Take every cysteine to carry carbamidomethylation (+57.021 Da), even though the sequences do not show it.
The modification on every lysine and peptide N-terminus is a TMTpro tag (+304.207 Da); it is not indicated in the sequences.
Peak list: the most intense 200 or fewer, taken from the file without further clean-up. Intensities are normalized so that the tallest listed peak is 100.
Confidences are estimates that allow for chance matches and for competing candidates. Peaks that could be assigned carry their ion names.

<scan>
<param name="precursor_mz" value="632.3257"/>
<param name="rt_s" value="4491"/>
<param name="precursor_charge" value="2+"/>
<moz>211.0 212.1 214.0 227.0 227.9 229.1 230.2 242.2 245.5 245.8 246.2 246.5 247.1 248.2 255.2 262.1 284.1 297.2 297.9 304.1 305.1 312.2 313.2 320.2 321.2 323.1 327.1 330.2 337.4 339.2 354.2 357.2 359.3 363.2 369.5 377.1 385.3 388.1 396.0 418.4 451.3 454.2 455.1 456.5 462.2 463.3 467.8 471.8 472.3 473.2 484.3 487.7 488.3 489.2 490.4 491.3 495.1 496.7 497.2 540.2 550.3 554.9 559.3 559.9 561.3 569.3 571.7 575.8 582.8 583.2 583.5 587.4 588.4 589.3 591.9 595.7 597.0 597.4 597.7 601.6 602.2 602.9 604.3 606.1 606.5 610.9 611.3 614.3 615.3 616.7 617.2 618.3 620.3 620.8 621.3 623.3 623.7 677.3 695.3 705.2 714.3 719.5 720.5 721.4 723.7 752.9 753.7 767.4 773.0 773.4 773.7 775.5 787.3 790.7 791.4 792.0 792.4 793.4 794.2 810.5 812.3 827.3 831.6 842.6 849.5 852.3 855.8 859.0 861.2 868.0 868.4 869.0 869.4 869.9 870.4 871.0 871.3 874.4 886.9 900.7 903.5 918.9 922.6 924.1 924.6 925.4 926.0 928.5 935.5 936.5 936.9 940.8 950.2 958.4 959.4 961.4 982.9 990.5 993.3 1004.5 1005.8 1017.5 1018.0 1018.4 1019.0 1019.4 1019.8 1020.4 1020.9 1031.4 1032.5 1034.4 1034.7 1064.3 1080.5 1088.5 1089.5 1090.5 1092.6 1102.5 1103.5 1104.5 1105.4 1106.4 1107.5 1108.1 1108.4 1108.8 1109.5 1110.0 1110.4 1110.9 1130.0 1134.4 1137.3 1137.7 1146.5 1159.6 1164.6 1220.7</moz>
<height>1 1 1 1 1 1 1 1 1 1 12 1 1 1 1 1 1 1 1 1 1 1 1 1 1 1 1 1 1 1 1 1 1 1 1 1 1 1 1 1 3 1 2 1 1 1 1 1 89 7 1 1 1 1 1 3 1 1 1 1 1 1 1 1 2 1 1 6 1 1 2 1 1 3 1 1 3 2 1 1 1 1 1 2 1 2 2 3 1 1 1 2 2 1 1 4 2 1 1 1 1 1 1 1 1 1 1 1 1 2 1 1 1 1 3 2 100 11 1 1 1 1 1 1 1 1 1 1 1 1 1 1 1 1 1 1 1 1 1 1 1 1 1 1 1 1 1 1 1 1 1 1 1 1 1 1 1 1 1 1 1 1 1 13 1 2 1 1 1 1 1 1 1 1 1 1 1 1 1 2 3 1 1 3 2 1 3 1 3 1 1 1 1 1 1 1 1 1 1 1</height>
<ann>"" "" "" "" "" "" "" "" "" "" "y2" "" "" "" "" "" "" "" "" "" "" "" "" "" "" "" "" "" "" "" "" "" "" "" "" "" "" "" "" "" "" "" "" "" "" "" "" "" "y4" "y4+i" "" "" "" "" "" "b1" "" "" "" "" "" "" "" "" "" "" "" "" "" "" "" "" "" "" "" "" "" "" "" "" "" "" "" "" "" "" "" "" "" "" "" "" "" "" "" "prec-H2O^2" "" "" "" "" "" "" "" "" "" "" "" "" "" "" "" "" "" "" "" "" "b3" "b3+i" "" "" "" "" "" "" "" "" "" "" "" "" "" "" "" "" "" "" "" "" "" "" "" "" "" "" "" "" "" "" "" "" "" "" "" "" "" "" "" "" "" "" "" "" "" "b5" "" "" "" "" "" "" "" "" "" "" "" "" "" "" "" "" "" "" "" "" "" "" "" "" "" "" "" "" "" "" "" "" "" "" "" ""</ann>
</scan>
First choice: WWDPEAR (95%)
Modifications: only the fixed ones | Elemental formula: C53[13C]7H83N13[15N]2O15 | Backbone bonds with an ion: 3 of 6 | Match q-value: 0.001 | Protein's organism: Streptomyces formicae | Neutral mass: 1262.637 Da | Order taken from the database: W2-D3, P4-E5, A6-R7

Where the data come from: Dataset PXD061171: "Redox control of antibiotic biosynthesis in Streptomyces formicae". Sample: Streptomyces formicae. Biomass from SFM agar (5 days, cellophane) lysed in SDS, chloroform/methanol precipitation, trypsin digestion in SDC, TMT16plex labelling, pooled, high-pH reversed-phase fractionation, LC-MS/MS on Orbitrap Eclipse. Experimental condition: material: whole-cell biomass; medium: SFM agar; time: 5 days growth. Proteins were proteolysed with trypsin. Acquisition: CID on Orbitrap Eclipse. Fragment tolerance: 0.5 m/z.